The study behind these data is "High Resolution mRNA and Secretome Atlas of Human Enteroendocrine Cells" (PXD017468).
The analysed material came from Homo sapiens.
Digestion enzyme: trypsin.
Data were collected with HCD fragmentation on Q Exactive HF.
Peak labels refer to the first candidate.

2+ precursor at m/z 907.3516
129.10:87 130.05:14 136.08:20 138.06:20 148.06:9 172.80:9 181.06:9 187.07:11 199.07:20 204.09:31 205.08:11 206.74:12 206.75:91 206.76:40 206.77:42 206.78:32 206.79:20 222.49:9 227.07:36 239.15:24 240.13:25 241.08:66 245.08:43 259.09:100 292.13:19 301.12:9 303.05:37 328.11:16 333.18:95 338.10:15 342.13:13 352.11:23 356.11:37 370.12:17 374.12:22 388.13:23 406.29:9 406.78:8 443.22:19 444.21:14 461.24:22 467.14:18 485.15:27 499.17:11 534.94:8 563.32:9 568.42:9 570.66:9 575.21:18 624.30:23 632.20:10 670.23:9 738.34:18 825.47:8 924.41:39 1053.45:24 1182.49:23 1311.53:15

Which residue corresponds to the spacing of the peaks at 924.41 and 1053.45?
The interval measures 129.04 and matches glutamate (E), residue mass 129.04.

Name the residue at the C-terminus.
Glutamate (E).

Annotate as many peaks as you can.
130.05,y1-H2O
136.08,imm(Y)
148.06,y1
187.07,y2-H2O
205.08,y2
227.07,b2-H2O
245.08,b2
301.12,internal-GEN
333.18,y3
356.11,b3-H2O
370.12,internal-EEE-H2O
374.12,b3
388.13,internal-EEE
443.22,y4-H2O
444.21,y4-NH3
461.24,y4
485.15,b4-H2O
624.30,y5
632.20,b5
738.34,y6
924.41,y8
1053.45,y9
1182.49,y10
1311.53,y11

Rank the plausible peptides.
1. EDEEEEEGENYQKGE (very strong, 99%)